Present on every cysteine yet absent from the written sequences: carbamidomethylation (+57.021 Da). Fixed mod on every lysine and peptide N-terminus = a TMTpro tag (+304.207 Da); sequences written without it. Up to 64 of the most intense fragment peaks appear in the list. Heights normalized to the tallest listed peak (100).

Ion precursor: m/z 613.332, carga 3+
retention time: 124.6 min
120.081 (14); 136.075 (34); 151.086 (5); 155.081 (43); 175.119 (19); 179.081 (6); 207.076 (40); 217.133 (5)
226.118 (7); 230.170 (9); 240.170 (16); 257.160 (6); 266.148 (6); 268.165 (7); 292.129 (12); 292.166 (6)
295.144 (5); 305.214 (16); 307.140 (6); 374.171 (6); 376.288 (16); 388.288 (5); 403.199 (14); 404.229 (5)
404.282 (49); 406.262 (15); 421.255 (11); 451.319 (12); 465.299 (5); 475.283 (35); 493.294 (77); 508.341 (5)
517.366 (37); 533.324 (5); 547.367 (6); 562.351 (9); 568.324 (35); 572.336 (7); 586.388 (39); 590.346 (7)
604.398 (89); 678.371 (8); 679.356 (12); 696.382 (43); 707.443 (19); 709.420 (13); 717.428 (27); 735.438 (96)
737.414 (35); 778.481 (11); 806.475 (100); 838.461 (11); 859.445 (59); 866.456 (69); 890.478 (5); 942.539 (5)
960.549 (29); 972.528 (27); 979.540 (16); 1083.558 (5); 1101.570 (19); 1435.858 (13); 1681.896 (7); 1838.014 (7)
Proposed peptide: TSPFELYQFFVR, 0.99
Explained intensity: 45% | Bond coverage: 10 of 11 | Organism: Mus musculus | Precursor neutral mass: 1836.974 Da
Assignments: y1+ 175.119 | y3+ 421.255 | y4+ 568.324 | y5+ 696.382 | y6+ 859.445 | y7+ 972.528 | y8+ 1101.570 | b1+ 406.262 | b2+ 493.294 | b3+ 590.346 | b4+ 737.414 | b5+ 866.456 | b6+ 979.540 | y2-NH3+ 257.160 | y3-NH3+ 404.229 | y5-NH3+ 679.356 | y8-H2O+ 1083.558 | b2-H2O+ 475.283 | b3-H2O+ 572.336 | a2+ 465.299 | a3+ 562.351 | a4+ 709.420 | a5+ 838.461 | internal YQ 292.129 | internal FF 295.144 | internal PFE 374.171 | immonium F 120.081 | immonium Y 136.075 | cleaved tag 305.214

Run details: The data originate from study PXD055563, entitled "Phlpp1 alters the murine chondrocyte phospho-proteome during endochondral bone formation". The material is from Mus musculus. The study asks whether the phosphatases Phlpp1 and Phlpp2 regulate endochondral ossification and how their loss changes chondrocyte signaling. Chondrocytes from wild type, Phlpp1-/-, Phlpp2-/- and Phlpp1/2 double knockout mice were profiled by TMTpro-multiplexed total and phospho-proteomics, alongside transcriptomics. Sample conditions: material: chondrocytes; extract: total protein (unenriched); fraction: 10. The enzyme used for digestion was trypsin. Spectra were acquired on Orbitrap Fusion Lumos.